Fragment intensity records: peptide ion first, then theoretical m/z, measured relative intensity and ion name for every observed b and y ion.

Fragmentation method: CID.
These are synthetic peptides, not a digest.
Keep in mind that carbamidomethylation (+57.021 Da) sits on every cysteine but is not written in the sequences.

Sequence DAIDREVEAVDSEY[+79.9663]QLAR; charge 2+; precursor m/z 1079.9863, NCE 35
359.240 2 y3
487.299 2 y4
500.241 2 b9^2
549.775 1 b10^2
571.283 3 b5
580.753 1 y9^2
607.288 1 b11^2
616.271 1 y10^2
650.804 5 b12^2
680.793 2 y11^2
700.326 6 b6
715.326 2 b13^2
730.328 13 y5
794.848 3 y13^2
799.394 16 b7
859.371 4 y6
872.899 54 y14^2
928.437 31 b8
930.412 16 y15^2
946.403 87 y7
986.954 10 y16^2
999.474 13 b9
1022.473 78 y17^2
1061.430 100 y8
1098.543 25 b10
1160.498 10 y9
1213.570 75 b11
1231.535 25 y10
1300.602 3 b12
1360.578 7 y11
1429.644 9 b13
1459.646 9 y12
1588.689 1 y13
1672.674 2 b14
1913.816 3 b16
1984.854 7 b17

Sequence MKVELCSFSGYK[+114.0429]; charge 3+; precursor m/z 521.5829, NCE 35
212.613 2 y2^2
241.124 1 y3^2
260.143 11 b2
261.156 68 y1
284.640 17 y4^2
301.173 5 b5^2
358.174 21 y5^2
359.211 8 b3
381.188 31 b6^2
401.690 11 y6^2
424.219 47 y2
481.241 100 y3
488.254 20 b4
498.238 61 b8^2
538.247 19 y8^2
541.754 42 b9^2
568.273 100 y4
570.265 16 b10^2
601.338 30 b5
602.769 16 y9^2
652.303 44 y10^2
715.341 28 y5
716.350 47 y11^2
761.368 10 b6
802.373 35 y6
848.400 10 b7
962.404 2 y7
995.469 11 b8
1082.501 4 b9
1139.522 2 b10

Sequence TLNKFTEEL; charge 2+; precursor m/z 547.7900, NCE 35
215.139 30 b2
229.142 1 b4^2
261.145 12 y2
302.676 2 b5^2
329.182 8 b3
383.703 1 y6^2
390.187 7 y3
417.721 25 b7^2
440.724 2 y7^2
457.277 11 b4
482.243 93 b8^2
491.235 14 y4
497.266 4 y8^2
604.345 10 b5
638.303 11 y5
705.393 19 b6
766.398 8 y6
834.436 35 b7
880.441 100 y7
963.478 35 b8

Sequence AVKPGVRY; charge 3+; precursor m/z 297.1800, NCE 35
171.113 8 b2
219.129 3 y3^2
338.182 3 y2
354.729 3 b7^2
360.214 100 y6^2
396.261 4 b4
409.748 59 y7^2
494.272 2 y4
591.325 3 y5

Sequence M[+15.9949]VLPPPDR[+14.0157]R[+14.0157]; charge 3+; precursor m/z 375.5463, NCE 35
180.129 9 y2^2
189.135 18 y1
247.111 17 b2
286.169 3 y4^2
334.696 8 y5^2
359.251 46 y2
360.195 30 b3
383.222 53 y6^2
439.764 100 y7^2
457.248 1 b4
468.752 2 b8^2
474.278 2 y3
489.298 8 y8^2
554.301 1 b5
571.331 2 y4